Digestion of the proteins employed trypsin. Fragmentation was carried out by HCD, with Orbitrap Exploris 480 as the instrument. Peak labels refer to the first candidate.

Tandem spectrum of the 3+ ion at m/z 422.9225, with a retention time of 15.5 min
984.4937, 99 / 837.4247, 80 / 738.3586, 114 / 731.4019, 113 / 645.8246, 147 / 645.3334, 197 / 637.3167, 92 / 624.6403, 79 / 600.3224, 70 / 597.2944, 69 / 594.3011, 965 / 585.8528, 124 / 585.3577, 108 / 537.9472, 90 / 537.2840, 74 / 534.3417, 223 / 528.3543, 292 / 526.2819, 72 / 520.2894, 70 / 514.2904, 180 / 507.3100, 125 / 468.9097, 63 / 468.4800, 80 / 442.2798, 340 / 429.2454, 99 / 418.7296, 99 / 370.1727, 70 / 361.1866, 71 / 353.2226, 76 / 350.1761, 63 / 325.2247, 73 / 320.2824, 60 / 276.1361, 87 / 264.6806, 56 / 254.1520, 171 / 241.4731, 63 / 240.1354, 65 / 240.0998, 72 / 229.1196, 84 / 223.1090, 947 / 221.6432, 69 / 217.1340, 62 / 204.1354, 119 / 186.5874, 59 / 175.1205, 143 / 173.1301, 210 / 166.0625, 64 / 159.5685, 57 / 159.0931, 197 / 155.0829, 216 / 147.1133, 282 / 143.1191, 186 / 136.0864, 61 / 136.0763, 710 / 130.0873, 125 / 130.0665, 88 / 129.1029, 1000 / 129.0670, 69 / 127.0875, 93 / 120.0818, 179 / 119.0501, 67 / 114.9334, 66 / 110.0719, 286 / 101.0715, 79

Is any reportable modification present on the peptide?
Modifications to report: none.

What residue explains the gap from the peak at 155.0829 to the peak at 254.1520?
They sit 99.0691 apart, and that matches valine (V) (residue mass 99.0684).

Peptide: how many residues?
12 amino acid residues.

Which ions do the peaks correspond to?
y1-H2O 129.1029
y5 528.3543
y1 147.1133
b2 155.0829
b3 254.1520
y9(2+) 507.3100
y1-NH3 130.0873
y2 204.1354
y11(2+) 585.3577
b8(2+) 418.7296
a2 127.0875
b4 353.2226
a4 325.2247
y5(2+) 264.6806

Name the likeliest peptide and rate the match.
PGVVEEKPVKGK
Probability correct: 99%
Close rivals: none in contention

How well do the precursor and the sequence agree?
Theoretical m/z 422.9187; mass error +8.9 ppm.

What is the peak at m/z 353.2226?
The peak at m/z 353.2226 is b4: the first 4 residues (PGVV), charge 1+.